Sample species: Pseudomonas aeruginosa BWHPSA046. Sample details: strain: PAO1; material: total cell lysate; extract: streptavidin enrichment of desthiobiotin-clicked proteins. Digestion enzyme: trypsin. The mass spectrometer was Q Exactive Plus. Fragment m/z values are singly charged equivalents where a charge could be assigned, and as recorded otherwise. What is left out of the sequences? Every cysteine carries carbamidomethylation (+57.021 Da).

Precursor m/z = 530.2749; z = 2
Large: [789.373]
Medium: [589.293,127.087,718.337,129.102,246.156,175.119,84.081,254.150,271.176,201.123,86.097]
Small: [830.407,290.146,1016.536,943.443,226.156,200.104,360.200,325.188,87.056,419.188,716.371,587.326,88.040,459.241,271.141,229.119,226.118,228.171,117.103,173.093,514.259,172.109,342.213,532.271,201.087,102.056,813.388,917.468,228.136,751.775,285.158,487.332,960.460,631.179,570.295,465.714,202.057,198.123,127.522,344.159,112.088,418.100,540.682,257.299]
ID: none found